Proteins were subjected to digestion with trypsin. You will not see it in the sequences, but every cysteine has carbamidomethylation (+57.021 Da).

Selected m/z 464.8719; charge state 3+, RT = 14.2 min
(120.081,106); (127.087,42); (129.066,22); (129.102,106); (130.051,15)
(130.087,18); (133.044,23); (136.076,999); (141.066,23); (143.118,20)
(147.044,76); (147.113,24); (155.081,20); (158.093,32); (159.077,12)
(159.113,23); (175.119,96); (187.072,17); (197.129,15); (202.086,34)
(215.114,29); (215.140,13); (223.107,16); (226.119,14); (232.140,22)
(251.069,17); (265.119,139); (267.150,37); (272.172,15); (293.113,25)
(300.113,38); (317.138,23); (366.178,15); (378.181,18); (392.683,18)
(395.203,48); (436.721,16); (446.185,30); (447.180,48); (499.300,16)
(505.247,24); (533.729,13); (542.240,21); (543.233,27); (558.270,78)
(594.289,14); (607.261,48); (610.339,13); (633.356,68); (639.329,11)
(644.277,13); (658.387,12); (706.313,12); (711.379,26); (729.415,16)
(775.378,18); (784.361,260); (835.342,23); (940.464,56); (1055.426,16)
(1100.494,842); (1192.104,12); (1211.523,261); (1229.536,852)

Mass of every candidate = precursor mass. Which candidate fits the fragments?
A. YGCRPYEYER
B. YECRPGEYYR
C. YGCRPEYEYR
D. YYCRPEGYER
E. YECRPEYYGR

Candidate E: YECRPEYYGR. Matches among the b and y ions: 2 for A, 8 for B, 3 for C, 2 for D and 11 for E.

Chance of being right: 0.99
Interpreted peaks: y1 (175.12), y2 (232.14), y3 (395.20), y4 (558.27), y6 (784.36), y6^2 (392.68), y7 (940.46), y8 (1100.49), y9 (1229.54), b2 (293.11), b6 (835.34), y1-17 (158.09), y2-17 (215.11), y3-17 (378.18), y8-17^2 (542.24), y9-18 (1211.52), a2 (265.12), internal CR (317.14), internal ECR (446.19), internal ECRP (543.23), Imm-C(cam) (133.04), Imm-Y (136.08)